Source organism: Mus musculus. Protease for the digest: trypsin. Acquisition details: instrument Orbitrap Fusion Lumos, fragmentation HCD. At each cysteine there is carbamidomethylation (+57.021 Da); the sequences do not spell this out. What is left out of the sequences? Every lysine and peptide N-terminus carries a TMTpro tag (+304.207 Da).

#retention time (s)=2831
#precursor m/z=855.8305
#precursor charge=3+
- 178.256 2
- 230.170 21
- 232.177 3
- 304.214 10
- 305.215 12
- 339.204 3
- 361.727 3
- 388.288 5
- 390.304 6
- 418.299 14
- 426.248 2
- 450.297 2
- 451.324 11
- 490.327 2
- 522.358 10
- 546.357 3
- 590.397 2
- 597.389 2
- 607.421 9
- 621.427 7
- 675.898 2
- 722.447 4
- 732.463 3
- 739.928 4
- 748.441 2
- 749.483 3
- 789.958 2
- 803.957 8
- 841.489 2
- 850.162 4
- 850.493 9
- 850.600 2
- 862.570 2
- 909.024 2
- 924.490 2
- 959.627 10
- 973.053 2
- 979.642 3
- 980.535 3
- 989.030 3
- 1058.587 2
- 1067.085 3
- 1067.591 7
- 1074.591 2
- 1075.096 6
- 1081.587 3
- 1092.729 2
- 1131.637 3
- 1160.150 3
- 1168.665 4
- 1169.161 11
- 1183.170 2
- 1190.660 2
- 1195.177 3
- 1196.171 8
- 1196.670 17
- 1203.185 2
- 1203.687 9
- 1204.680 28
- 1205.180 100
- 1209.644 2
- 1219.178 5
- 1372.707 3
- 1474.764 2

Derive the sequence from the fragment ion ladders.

The precursor ion (m/z 855.8305, charge 3+) has a neutral mass of 2564.470 Da.

Series: y; read from: C-terminus; start: water plus a proton (19.018):
y1 451.324: +432.306 = K(+304.21)
y2 607.421: +156.097 = R
y3 722.447: +115.026 = D
y5 980.535: +258.088 = possibly E + E
y6 1081.587: +101.052 = T
y7 1209.644: +128.057 = Q
y8 1372.707: +163.063 = Y
Last y -> MH+ (whole peptide): 1192.77 = residues not identified by this step

b series, N-terminal end first, starting from the mass of a proton (1.007):
b1 418.299: +417.292 = L/I with the terminal +304.21
b2 850.600: +432.301 = K(+304.21)
b3 979.642: +129.042 = E
b4 1092.729: +113.087 = L/I

From b 1092.729, y 1372.707 and the neutral mass: 101.05 = T

Result: LKELTYQT[258.088]DRK, incomplete where a mass is shown. Any L could be I.

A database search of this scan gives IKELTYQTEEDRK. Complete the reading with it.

Gap 258.088 -> EE (258.085)
The whole peptide comes to 2564.463 Da, against 2564.470 measured.

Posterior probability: 99%
Peak assignments:
y1 451.324
y2 607.421
y2++ 304.214
y3 722.447
y3++ 361.727
y4++ 426.248
y5 980.535
y6 1081.587
y7 1209.644
y8 1372.707
y12++ 1074.591
b1 418.299
b2 850.600
b3 979.642
b3++ 490.327
b4 1092.729
b5++ 597.389
y2-NH3 590.397
a1 390.304
p-NH3+++ 850.162
cleaved tag 305.215
p-NH3+++ 13C 850.493
y12++ 13C 1075.096
Likely co-fragmented peptide: LQGGKEEQQPLQVAK (3+), giving y2 522.358, b2 546.357, y3 621.427, y4 749.483, y5 862.570, y6 959.627